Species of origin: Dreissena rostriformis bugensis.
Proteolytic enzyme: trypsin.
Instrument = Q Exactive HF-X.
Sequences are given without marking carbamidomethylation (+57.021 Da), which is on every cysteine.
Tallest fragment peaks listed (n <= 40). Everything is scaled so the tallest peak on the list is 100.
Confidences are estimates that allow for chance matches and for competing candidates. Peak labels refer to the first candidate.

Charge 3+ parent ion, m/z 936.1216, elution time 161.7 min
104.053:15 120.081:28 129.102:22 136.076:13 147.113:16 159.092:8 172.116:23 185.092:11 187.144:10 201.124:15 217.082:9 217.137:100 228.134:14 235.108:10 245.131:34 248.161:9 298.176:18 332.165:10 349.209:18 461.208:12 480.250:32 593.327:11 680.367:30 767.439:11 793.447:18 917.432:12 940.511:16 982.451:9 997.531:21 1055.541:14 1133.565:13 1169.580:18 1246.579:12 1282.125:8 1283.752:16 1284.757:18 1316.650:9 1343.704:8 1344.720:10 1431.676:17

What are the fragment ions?
147.113 y1 +K, 248.161 y2 +T, 349.209 y3 +T, 480.250 y4 +M, 593.327 y5 +I, 680.367 y6 +S, 793.447 y7 +L, 940.511 y8 +F, 1055.541 y9 +D, 1169.580 y10 +N, 1316.650 y11 +F, 1431.676 y12 +D, 245.131 b2 +MI, 332.165 b3 +S, 461.208 b4 +E, 129.102 y1-18, 217.137 a2, 201.124 IS internal, 217.082 SE internal, 104.053 immonium M, 120.081 immonium F

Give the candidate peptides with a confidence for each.
MISEIDKEGTGTIDFNDFLSIMTTK
Confidence in the match: 99%
Competing matches: n/a